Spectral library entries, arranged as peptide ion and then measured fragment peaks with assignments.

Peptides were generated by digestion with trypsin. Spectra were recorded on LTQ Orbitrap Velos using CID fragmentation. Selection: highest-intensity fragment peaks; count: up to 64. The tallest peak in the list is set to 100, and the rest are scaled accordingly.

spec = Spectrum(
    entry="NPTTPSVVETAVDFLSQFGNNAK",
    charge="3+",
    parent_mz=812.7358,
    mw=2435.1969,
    ms2=[(446.234,32.0,"y(4)"),(503.255,55.4,"y(5)"),(540.270,28.4),(545.330,13.3),(598.813,11.8),(633.297,11.8,"y(6)-17"),(650.324,89.9,"y(6)"),(674.374,20.3),(680.860,17.9),(697.346,14.4,"b(7)"),(721.891,11.6),(729.857,53.9),(731.372,21.6),(731.888,12.4),(735.352,11.5),(743.736,18.8),(745.410,22.5),(777.396,12.1),(778.383,32.3,"y(7)"),(786.398,100.0),(788.424,19.7),(795.051,11.0),(795.381,26.5),(796.414,16.4,"b(8)"),(798.430,11.0),(823.419,19.5),(829.909,18.7),(843.941,19.5),(844.451,24.1),(844.963,15.3),(848.376,18.3,"y(8)-17"),(865.411,49.6,"y(8)"),(879.465,36.5),(879.969,63.6),(894.447,10.6),(898.486,11.0),(936.510,21.0),(943.978,12.3),(944.493,17.3),(947.997,13.1),(948.505,28.8),(962.478,11.4),(967.478,48.7),(994.552,19.4),(995.988,22.0),(1003.490,21.3,"y(19)-17^2+"),(1012.004,13.9,"y(19)^2+"),(1053.510,12.9),(1055.557,11.2),(1058.042,16.1),(1058.548,38.0),(1071.581,12.1),(1087.558,14.2),(1097.544,11.7,"b(11)"),(1106.546,14.1),(1110.031,29.2),(1115.108,36.3),(1119.596,11.9),(1143.098,15.7),(1145.553,38.8),(1147.040,15.3),(1196.622,14.2,"b(12)"),(1197.606,10.8),(1311.632,12.4,"b(13)")]
)
Match confidence: confident

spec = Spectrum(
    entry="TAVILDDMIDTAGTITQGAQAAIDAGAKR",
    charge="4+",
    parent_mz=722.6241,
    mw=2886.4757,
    ms2=[(272.159,11.5,"b(3)"),(371.229,14.7),(385.243,16.4,"b(4)"),(389.239,41.3),(432.252,10.8),(470.261,28.5),(498.327,14.5,"b(5)"),(518.281,94.1),(564.807,16.4,"y(12)^2+"),(569.327,35.9),(594.793,11.2),(613.357,10.2,"b(6)"),(621.307,43.5),(628.839,27.4,"y(13)^2+"),(630.307,19.1),(631.368,35.9),(640.366,47.6),(649.358,9.6),(653.837,12.6),(675.101,26.5),(675.352,34.1),(675.602,30.3),(679.362,93.1,"y(14)^2+"),(705.472,9.1),(709.849,8.9),(711.401,16.6),(730.433,23.5),(735.902,24.2,"y(15)^2+"),(756.883,36.8),(786.429,9.1,"y(16)^2+"),(786.932,9.6,"y(16)^2+ M+1"),(791.386,25.1),(801.470,54.3),(805.932,13.7,"y(17)-18^2+"),(810.472,38.1),(814.938,100.0,"y(17)^2+"),(816.915,10.1),(829.080,29.1),(835.086,14.7,"y(25)^3+"),(850.456,12.9,"y(18)^2+"),(857.499,10.7),(859.411,9.1,"b(8)"),(866.777,41.3),(872.508,38.2),(872.777,19.8,"y(26)^3+"),(873.418,14.6),(873.549,11.0),(888.950,10.9),(899.799,28.5),(905.812,11.2,"y(27)^3+"),(906.132,19.5),(923.554,76.1),(933.965,8.3),(944.465,7.9),(945.482,20.0),(949.991,9.4,"y(20)-17^2+"),(958.492,9.4,"y(20)^2+"),(971.578,24.0),(973.538,7.7),(995.009,8.4),(1042.616,10.0),(1052.598,43.9),(1181.645,8.9),(1294.721,44.2)]
)
Match confidence: confident

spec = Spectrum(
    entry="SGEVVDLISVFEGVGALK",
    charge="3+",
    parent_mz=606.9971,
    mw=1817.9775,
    ms2=[(238.092,58.7),(261.089,21.3),(288.204,15.8),(331.233,40.3,"y(3)"),(343.207,70.2),(373.169,14.6,"b(4)"),(388.255,44.9,"y(4)"),(402.245,26.7),(405.178,16.2),(410.729,30.0,"y(8)^2+"),(463.216,15.6,"SVFE internal"),(472.249,82.2,"b(5)"),(487.329,18.1,"y(5)"),(491.264,94.6),(494.336,36.2),(495.796,64.4),(503.780,30.1,"y(10)^2+"),(536.785,16.9),(544.347,66.8,"y(6)"),(560.313,18.1,"y(11)^2+"),(561.315,71.9),(573.806,25.0),(577.306,14.9),(580.318,17.2),(586.318,51.9),(587.303,17.1),(588.278,18.2),(589.827,28.4),(590.332,30.0),(591.365,26.1),(593.611,28.3),(593.824,28.8),(593.943,51.6),(594.081,19.9),(628.338,16.4),(642.357,32.0),(649.389,37.5),(673.389,42.8,"y(7)"),(674.878,100.0),(692.396,25.7),(699.376,68.8),(700.358,30.3,"b(7)"),(716.376,28.1),(723.909,18.1,"y(14)^2+"),(730.340,26.4),(734.690,17.2),(739.400,23.4),(744.885,32.3),(748.473,22.3),(749.456,16.2),(765.894,21.3),(766.404,24.8),(773.445,17.0,"y(15)^2+"),(777.434,33.1),(780.399,36.3),(809.945,14.8),(813.430,77.2,"b(8)"),(820.452,93.7,"y(8)"),(836.942,30.5),(882.449,19.2,"b(9)-18"),(952.553,27.4),(981.510,16.1,"b(10)-18"),(999.543,17.3,"b(10)"),(1006.555,24.7,"y(10)")]
)
Match confidence: confident

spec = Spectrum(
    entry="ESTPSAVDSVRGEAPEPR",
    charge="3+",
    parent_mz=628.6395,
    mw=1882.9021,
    ms2=[(249.637,4.3,"y(4)^2+"),(272.172,5.9,"y(2)"),(288.203,2.9),(298.213,4.2),(300.118,3.9,"b(3)-18"),(331.234,3.6),(369.249,9.0),(386.203,2.9),(411.296,4.1),(429.246,3.0),(440.733,4.3),(454.339,6.2),(456.238,14.5,"y(8)^2+"),(457.280,2.9),(466.191,3.5),(482.333,9.8),(484.201,5.8,"b(5)-18"),(498.266,29.5,"y(4)"),(505.774,3.1,"y(9)^2+"),(511.759,3.1),(515.245,5.2),(516.931,2.9),(522.933,100.0,"y(15)^3+"),(533.252,11.4),(537.229,22.1),(549.288,11.3,"y(10)^2+"),(550.612,85.7),(555.239,13.0,"b(6)-18"),(556.277,4.8),(556.615,11.8,"y(16)^3+"),(559.319,6.1),(561.774,8.4),(569.303,10.5,"y(5)"),(606.800,82.0,"y(11)^2+"),(610.630,61.0),(612.378,5.3),(616.633,65.9),(618.286,4.9),(619.809,3.6),(644.850,4.1),(649.302,10.0,"b(13)-18^2+"),(654.307,30.2,"b(7)-18"),(656.334,58.3,"y(12)^2+"),(674.342,5.7),(675.812,4.1),(684.822,31.4,"b(14)-18^2+"),(691.852,18.9,"y(13)^2+"),(696.853,3.1),(726.413,17.9),(735.368,9.3,"y(14)^2+"),(755.359,4.8,"y(7)"),(783.895,51.3,"y(15)^2+"),(803.386,11.1),(806.871,3.0,"b(16)^2+"),(824.902,4.2),(834.420,6.6,"y(16)^2+"),(855.452,3.6),(916.471,4.8),(937.433,3.6),(983.523,3.3),(1014.512,2.8),(1030.516,16.9),(1112.553,5.3),(1113.576,3.4)]
)
Match confidence: confident

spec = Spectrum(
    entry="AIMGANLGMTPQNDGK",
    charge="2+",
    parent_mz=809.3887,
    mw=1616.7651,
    ms2=[(288.134,3.0),(319.161,2.2,"y(3)"),(322.121,3.4),(375.223,6.1),(390.182,2.7),(401.222,4.5),(407.210,4.6),(416.232,2.3,"a(5)"),(417.246,2.3),(433.202,5.2,"y(4)"),(435.206,8.6),(444.225,4.8,"b(5)"),(487.234,2.0),(488.306,3.2),(503.267,3.5),(504.280,3.0),(513.248,2.2),(520.295,5.7),(541.243,7.1,"b(6)-17"),(548.289,7.2),(550.234,4.6),(558.269,7.6,"b(6)"),(559.338,3.8),(618.301,1.9),(626.329,2.0),(640.301,4.0,"y(6)-18"),(641.289,3.5,"y(6)-17"),(643.367,1.9),(645.299,2.0),(651.807,5.0,"y(13)^2+"),(653.344,2.4,"b(7)-18"),(654.326,23.3,"b(7)-17"),(658.314,100.0,"y(6)"),(663.314,10.8),(671.352,33.4,"b(7)"),(708.320,3.4,"y(14)-18^2+"),(708.820,6.2,"y(14)-17^2+"),(711.347,10.2,"b(8)-17"),(717.327,34.8,"y(14)^2+"),(728.376,5.0,"b(8)"),(741.357,1.9,"y(7)-18"),(742.336,2.7,"y(7)-17"),(759.361,56.8,"y(7)"),(790.427,4.4),(791.410,10.5),(791.871,14.6),(797.870,2.7),(841.399,3.4,"b(9)-18"),(842.387,25.1,"b(9)-17"),(859.412,16.1,"b(9)"),(890.400,12.5,"y(8)"),(925.431,2.6),(929.413,6.5,"y(9)-18"),(942.453,8.4,"b(10)-18"),(943.437,22.7,"b(10)-17"),(947.422,65.8,"y(9)"),(960.462,36.6,"b(10)"),(1060.506,13.8,"y(10)"),(1174.551,14.3,"y(11)"),(1185.572,3.2,"b(12)"),(1246.588,1.7),(1299.614,2.5,"b(13)"),(1302.609,6.0,"y(13)"),(1414.635,5.0,"b(14)")]
)
Match confidence: confident